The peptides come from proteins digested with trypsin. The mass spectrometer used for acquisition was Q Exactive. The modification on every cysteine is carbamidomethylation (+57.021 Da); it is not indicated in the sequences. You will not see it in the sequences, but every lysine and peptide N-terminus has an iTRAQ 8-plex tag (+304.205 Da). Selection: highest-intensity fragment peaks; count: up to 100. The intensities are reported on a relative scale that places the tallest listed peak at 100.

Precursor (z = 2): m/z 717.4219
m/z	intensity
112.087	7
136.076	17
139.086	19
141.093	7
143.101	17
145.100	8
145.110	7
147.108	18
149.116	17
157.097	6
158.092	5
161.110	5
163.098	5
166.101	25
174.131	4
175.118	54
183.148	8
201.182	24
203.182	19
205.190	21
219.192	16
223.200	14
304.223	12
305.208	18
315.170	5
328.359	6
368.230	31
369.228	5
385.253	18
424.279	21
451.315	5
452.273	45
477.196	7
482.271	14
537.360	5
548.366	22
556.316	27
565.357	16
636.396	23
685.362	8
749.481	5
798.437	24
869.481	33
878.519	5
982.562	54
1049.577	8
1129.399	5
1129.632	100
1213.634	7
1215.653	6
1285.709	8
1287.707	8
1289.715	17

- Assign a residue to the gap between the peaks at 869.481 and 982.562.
  Delta = 113.081; match: leucine or isoleucine (L/I) (residue mass 113.084).

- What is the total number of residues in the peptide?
  The peptide has 10 residues.

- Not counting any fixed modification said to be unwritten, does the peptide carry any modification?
  The answer is no.

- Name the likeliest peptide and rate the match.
  - FLALEGNPLR: 99%

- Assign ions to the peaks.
  175.118 → y1 +R
385.253 → y3 +PL
556.316 → y5 +GN
685.362 → y6 +E
798.437 → y7 +L
869.481 → y8 +A
982.562 → y9 +L
452.273 → b1 +F
565.357 → b2 +L
636.396 → b3 +A
749.481 → b4 +L
878.519 → b5 +E
1049.577 → b7 +GN
158.092 → y1-NH3
368.230 → y3-NH3
482.271 → y4-NH3
1129.632 → b8-NH3
424.279 → a1
537.360 → a2
112.087 → immonium R-NH3
305.208 → cleaved tag

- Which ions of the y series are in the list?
  y1, y3, y5, y6, y7, y8 and y9.

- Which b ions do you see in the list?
  b1, b2, b3, b4, b5 and b7.